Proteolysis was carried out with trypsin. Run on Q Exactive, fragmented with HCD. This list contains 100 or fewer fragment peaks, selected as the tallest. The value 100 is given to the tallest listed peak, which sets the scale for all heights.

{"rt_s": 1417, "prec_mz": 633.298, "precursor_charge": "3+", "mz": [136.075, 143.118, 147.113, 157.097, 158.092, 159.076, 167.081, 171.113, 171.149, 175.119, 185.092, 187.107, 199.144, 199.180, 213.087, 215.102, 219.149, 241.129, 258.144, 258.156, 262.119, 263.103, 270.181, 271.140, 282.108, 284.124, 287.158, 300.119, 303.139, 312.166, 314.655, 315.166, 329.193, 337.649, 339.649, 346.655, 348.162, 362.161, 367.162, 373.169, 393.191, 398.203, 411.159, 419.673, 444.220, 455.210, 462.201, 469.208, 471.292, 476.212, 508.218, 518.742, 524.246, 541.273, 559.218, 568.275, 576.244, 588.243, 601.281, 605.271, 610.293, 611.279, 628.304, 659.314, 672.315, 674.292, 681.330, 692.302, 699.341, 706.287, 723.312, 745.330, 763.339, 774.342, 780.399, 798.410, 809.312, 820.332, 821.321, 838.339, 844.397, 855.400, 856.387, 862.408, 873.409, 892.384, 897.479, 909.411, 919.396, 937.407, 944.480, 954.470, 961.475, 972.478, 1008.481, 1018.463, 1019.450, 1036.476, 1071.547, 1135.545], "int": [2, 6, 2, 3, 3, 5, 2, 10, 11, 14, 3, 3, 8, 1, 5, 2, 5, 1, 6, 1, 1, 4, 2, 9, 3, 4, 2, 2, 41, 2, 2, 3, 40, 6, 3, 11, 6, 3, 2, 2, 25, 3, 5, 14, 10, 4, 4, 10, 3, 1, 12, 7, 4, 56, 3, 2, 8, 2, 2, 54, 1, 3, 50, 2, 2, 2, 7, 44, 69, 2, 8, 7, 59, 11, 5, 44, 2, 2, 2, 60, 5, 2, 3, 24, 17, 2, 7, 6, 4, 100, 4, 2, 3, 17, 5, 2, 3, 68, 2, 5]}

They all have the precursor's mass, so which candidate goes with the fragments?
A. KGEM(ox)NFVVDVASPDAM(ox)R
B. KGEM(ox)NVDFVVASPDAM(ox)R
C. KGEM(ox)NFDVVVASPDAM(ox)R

C, that is, KGEM(ox)NFDVVVASPDAM(ox)R. Matched b and y ions stand at 18 for A, 19 for B and 23 for C.

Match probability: 0.99
Ion assignments: y1 at 175.119; y3 at 393.191; y4 at 508.218; y5 at 605.271; y5^2 at 303.139; y6 at 692.302; y6^2 at 346.655; y7 at 763.339; y8 at 862.408; y9 at 961.475; b3 at 315.166; b4 at 462.201; b5 at 576.244; b6 at 723.312; b6^2 at 362.161; b7 at 838.339; b7^2 at 419.673; b8 at 937.407; b8^2 at 469.208; b9 at 1036.476; b9^2 at 518.742; b10 at 1135.545; b10^2 at 568.275; y1-NH3 at 158.092; y2-CH4SO at 258.156; y3-CH4SO at 329.193; y4-CH4SO at 444.220; y5-CH4SO at 541.273; y5-NH3 at 588.243; y5-CH4SO^2 at 271.140; y6-CH4SO at 628.304; y6-H2O at 674.292; y6-CH4SO^2 at 314.655; y6-H2O^2 at 337.649; y7-CH4SO at 699.341; y7-H2O at 745.330; y7-H2O^2 at 373.169; y8-CH4SO at 798.410; y8-H2O at 844.397; y9-CH4SO at 897.479; b4-CH4SO at 398.203; b5-NH3 at 559.218; b6-CH4SO at 659.314; b6-NH3 at 706.287; b7-CH4SO at 774.342; b7-H2O at 820.332; b7-NH3^2 at 411.159; b8-CH4SO at 873.409; b8-H2O at 919.396; b9-CH4SO at 972.478; b9-H2O at 1018.463; b9-NH3 at 1019.450; b10-CH4SO at 1071.547; a8 at 909.411; a9 at 1008.481; int VA-CO at 143.118; int SP-CO at 157.097; int AS at 159.076; int SP-H2O at 167.081; int VA at 171.113; int VV-CO at 171.149; int SP at 185.092; int DV-CO at 187.107; int VV at 199.144; int PD at 213.087; int DV at 215.102; int VAS at 258.144; int NF at 262.119; int FD at 263.103; int VVA at 270.181; int SPD-H2O at 282.108; int PDA at 284.124; int SPD at 300.119; int NFDV at 476.212